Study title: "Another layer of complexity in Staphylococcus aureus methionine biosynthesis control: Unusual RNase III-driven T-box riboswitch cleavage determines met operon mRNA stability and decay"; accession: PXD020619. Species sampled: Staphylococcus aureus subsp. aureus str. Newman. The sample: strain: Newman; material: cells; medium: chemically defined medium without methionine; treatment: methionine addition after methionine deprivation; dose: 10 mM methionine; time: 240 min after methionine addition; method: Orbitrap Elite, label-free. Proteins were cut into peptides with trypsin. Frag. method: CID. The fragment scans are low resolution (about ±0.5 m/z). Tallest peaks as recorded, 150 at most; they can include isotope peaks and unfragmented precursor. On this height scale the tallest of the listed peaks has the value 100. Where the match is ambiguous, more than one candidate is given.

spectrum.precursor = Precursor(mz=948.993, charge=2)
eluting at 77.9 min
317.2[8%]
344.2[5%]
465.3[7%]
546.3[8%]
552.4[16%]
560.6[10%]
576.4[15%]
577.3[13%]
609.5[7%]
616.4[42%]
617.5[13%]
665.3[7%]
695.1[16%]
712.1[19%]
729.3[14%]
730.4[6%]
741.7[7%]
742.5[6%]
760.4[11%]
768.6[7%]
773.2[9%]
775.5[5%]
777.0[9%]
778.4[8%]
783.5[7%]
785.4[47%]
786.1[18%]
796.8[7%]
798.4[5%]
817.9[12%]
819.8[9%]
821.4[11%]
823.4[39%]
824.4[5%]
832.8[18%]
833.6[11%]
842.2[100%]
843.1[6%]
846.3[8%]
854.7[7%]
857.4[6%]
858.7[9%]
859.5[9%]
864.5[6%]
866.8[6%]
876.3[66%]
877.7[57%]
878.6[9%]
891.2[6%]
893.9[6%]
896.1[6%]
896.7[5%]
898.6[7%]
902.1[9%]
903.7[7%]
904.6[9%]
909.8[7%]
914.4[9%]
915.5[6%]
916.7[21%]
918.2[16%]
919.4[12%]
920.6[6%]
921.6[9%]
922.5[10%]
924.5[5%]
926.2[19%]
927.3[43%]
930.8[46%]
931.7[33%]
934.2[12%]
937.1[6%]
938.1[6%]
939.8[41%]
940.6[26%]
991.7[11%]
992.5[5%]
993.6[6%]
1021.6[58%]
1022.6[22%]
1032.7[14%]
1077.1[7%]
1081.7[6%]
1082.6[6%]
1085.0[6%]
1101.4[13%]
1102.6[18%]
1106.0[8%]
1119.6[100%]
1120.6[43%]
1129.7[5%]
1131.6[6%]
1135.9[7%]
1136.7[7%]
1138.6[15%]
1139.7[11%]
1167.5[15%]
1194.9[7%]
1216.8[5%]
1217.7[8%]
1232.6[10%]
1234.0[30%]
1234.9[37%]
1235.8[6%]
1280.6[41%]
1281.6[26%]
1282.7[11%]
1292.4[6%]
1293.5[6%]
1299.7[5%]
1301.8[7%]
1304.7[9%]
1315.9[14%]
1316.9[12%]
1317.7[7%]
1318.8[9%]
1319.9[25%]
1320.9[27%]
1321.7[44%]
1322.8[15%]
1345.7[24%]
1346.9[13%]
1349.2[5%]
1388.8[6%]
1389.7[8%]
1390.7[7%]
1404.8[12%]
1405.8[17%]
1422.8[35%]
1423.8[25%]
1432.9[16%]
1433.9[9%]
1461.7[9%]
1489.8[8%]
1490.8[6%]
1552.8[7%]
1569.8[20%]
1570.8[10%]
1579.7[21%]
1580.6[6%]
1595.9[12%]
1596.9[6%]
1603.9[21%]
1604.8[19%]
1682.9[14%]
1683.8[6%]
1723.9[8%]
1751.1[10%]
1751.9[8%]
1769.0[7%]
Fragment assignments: 465.3 -> y4, 552.4 -> y5, 665.3 -> y6, 876.3 -> y8, 1032.7 -> y9, 1119.6 -> y10, 560.6 -> y10^2, 1234.9 -> y11, 1321.7 -> y12, 1422.8 -> y13, 712.1 -> y13^2, 1569.8 -> y14, 785.4 -> y14^2, 1682.9 -> y15, 842.2 -> y15^2, 898.6 -> y16^2, 576.4 -> b5, 778.4 -> b7, 1021.6 -> b9, 1232.6 -> b11, 1345.7 -> b12, 1432.9 -> b13, 1489.8 -> b14, 1603.9 -> b15, 1217.7 -> y11-NH3, 1552.8 -> y14-NH3, 760.4 -> b7-H2O, 993.6 -> a9, 1404.8 -> a13 or y13-H2O, 939.8 -> precursor-H2O^2, 1022.6 -> b9 iso1, 1120.6 -> y10 iso1, 1235.8 -> y11 iso1, 1322.8 -> y12 iso1, 1346.9 -> b12 iso1, 1423.8 -> y13 iso1, 1433.9 -> b13 iso1, 1490.8 -> b14 iso1, 1570.8 -> y14 iso1, 1604.8 -> b15 iso1, 1683.8 -> y15 iso1
Putative peptide: TILFTSDSRPNLSGNFK 99%
Molecular formula: C84H133N23O27
Intensity explained: 42%
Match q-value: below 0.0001
Protein: CDP-glycerol glycerophosphotransferase family protein (NWMN_0187, A0A0H3KA93)
Residues: 214-230
Species: Staphylococcus aureus
Observed mass: 1895.971 Da
Stretches of unproven order: P10-N11, F16-K17